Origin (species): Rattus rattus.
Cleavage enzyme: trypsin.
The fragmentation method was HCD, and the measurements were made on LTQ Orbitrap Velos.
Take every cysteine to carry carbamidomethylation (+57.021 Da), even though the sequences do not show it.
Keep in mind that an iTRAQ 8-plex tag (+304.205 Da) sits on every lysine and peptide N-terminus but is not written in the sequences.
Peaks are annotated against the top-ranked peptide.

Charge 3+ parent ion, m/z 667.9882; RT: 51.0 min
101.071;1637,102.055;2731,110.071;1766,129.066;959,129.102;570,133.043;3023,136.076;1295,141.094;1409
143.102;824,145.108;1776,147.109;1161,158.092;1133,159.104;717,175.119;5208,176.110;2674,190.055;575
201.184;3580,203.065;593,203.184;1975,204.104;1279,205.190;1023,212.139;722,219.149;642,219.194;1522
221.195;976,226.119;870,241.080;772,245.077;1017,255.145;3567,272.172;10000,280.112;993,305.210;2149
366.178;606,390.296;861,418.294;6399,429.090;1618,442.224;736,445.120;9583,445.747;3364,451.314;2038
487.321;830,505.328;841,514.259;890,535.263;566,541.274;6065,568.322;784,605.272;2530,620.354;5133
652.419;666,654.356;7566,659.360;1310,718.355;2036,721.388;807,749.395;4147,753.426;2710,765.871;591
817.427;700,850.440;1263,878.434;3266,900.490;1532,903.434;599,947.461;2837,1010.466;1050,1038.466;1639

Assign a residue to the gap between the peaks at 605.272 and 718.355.
For a gap of 113.083, the match is leucine or isoleucine (L/I), with residue mass 113.084.

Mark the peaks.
{"y1 +R": 175.119, "y2 +P": 272.172, "y5 +GM(ox)E": 605.272, "y6 +L": 718.355, "y7 +V": 817.427, "b1 +I": 418.294, "b2 +S": 505.328, "b3 +D": 620.354, "b4 +E": 749.395, "b5 +E": 878.434, "b6 +C": 1038.466, "y1-NH3": 158.092, "y2-NH3": 255.145, "y5-CH4SO": 541.274, "y6-CH4SO": 654.356, "y7-CH4SO": 753.426, "y8-CH4SO": 900.490, "y8-NH3": 947.461, "b2-H2O": 487.321, "a1": 390.296, "a5": 850.440, "a6": 1010.466, "Imm-E": 102.055, "Imm-C(cam)": 133.043, "cleaved tag": 305.210}

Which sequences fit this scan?
  ISDEECFVLGM(ox)EPR, probability 99%

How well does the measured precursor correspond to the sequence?
The theoretical m/z is 667.9903, which gives an error of -3.1 ppm.

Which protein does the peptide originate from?
DNA-directed RNA polymerase subunit (Polr2a, D4A5A6, Rattus norvegicus), residues 228 to 241.